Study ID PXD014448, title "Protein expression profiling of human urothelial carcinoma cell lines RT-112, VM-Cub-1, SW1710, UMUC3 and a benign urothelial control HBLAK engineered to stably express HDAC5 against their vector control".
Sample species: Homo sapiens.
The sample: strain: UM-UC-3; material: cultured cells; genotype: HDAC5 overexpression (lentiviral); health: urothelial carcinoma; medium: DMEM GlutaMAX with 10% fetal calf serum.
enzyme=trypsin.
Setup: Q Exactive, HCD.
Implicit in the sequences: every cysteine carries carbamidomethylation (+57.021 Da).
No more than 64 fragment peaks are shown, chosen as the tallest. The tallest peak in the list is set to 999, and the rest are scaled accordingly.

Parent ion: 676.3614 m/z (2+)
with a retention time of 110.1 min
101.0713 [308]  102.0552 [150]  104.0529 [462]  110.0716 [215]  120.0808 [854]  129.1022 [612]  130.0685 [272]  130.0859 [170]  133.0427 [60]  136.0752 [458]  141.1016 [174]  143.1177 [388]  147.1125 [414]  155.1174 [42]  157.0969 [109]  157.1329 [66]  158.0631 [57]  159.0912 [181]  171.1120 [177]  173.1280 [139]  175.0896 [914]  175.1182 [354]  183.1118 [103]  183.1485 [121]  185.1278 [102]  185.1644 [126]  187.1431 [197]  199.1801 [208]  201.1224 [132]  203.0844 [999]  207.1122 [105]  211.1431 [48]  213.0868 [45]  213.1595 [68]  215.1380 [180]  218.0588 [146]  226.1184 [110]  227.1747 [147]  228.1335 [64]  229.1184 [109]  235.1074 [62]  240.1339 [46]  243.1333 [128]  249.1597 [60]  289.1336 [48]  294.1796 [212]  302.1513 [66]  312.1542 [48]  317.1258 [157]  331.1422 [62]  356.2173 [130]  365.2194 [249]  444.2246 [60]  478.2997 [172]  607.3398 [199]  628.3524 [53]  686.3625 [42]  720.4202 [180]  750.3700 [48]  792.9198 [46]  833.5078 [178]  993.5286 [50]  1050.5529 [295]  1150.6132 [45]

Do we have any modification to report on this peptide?
None.

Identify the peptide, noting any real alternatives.
MAVGCLLELAFK (confidence 99%)

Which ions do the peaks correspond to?
b_2: 203.08
a_2: 175.09
Imm-F: 120.08
y_1-H2O: 129.10
Imm-M: 104.05
y_1: 147.11
internal-AV-CO: 143.12
y_9: 1050.55
y_3: 365.22
y_2: 294.18
internal-LL-CO: 199.18
y_5: 607.34
internal-LE-CO: 215.14
y_6: 720.42
y_7: 833.51
internal-AV: 171.11
y_4: 478.30
y_1-NH3: 130.09
internal-VGC: 317.13
Imm-E: 102.06
internal-LL: 227.17
internal-GC: 218.06
internal-LLE: 356.22
internal-LE: 243.13
internal-VG: 157.10
internal-LA: 185.13
internal-LA-CO: 157.13
b_3: 302.15
internal-AVG: 228.13
internal-GCL: 331.14
internal-GCLL: 444.22
Imm-C(cam): 133.04
y_8: 993.53

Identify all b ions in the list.
b2 and b3.

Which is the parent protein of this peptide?
Histone deacetylase 5 (HDAC5, Q9UQL6), residues 803 to 814.

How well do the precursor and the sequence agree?
Expected m/z 676.3593; deviation +3.2 ppm.